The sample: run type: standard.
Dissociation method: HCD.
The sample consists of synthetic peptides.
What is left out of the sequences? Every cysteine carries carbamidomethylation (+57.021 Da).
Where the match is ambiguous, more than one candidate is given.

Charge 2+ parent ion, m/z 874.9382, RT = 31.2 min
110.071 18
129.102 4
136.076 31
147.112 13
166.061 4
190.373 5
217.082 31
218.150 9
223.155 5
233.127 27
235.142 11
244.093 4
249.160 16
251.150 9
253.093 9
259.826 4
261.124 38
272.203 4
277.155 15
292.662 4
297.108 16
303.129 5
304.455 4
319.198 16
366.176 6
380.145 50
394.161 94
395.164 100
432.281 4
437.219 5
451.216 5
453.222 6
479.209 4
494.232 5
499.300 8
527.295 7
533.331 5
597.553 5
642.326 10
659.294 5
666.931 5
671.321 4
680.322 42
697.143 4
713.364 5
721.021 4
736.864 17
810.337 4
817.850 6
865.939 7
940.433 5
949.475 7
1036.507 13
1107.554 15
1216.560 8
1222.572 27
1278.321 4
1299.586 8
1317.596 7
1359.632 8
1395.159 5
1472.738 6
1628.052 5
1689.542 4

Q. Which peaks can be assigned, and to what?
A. 147.112 (y1+), 218.150 (y2+), 319.198 (y3+), 432.281 (y4+), 533.331 (y5+), 949.475 (y9+), 1036.507 (y10+), 1107.554 (y11+), 1222.572 (y12+), 1359.632 (y13+), 680.322 (y13++), 1472.738 (y14+), 736.864 (y14++), 277.155 (b2+), 527.295 (b4+), 642.326 (b5+), 713.364 (b6+), 1216.560 (b11+), 1317.596 (b12+), 659.294 (b12++), 129.102 (y1-H2O+), 671.321 (y13-H2O++), 1299.586 (b12-H2O+), 249.160 (a2+), 499.300 (a4+), 865.939 (p-H2O++), 366.176 (int(LHD)), 110.071 (imm. H), 136.076 (imm. Y)

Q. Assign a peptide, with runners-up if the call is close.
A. YILHDASSAEETITAK, 0.99

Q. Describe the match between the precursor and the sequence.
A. That is an error of -0.6 ppm, since the calculated m/z is 874.9387.

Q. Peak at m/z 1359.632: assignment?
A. The ion y13+ accounts for m/z 1359.632: the last 13 residues (HDASSAEETITAK), charge 1+.

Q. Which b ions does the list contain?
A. b2, b4, b5, b6, b11 and b12.